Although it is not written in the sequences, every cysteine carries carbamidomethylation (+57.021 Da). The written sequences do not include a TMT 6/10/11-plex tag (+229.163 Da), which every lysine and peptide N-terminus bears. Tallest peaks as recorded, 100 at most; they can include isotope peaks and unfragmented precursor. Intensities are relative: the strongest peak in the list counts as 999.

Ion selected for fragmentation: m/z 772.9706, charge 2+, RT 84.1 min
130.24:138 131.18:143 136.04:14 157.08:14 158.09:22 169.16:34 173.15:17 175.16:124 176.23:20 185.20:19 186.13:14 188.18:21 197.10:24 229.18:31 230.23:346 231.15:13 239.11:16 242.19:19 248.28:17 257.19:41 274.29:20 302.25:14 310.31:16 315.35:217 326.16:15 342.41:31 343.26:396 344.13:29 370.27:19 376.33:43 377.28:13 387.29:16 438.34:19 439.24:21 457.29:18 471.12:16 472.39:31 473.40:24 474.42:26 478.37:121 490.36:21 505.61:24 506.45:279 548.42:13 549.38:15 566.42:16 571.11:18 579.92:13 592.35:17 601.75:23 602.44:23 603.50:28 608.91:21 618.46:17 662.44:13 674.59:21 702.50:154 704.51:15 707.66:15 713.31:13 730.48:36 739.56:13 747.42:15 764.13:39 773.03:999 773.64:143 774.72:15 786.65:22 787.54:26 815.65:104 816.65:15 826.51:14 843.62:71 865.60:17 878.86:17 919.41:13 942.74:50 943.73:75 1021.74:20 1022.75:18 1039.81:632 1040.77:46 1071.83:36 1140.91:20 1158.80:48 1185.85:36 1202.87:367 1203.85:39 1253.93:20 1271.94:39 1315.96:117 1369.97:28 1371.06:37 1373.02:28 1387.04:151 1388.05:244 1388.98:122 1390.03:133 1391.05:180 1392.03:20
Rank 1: LYPVLQQSLVR (prob. 0.99)
Modified residues: only the fixed ones; Chemical formula: C69[13C]4H122N17[15N]O18; Backbone bonds with an ion: 10 of 10; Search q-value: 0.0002; Protein match: Exosome complex component MTR3 (EXOSC6, Q5RKV6); Location: 251-261; Species: Homo sapiens; Observed mass: 1543.927 Da; Stretches of unproven order: none
Interpreted peaks: y9+ (1039.81) | b1+ (343.26) | y10+ (1202.87) | b2+ (506.45) | a1+ (315.35) | b4+ (702.50) | y1+ (175.16) | a2+ (478.37) | b5+ (815.65) | b6+ (943.73) | y7+ (843.62) | y8+ (942.74) | b8+ (1158.80) | y9+ 13C (1040.77) | b9+ (1271.94) | y10+ 13C (1203.85) | precursor-H2O++ (764.13) | b10+ (1371.06) | b7+ (1071.83) | y6+ (730.48) | y10-NH3+ (1185.85) | b3+ (603.50) | y4+ (474.42) | y5+ (602.44) | a4+ (674.59) | b9-H2O+ (1253.93) | y9-H2O+ (1021.74) | y2+ (274.29) | y3+ (387.29) | b5+ 13C (816.65)

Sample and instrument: Source species: Homo sapiens. Proteins were digested with trypsin. Instrument: Orbitrap Fusion; fragmentation: HCD. Fragment m/z values are accurate only to about 0.5.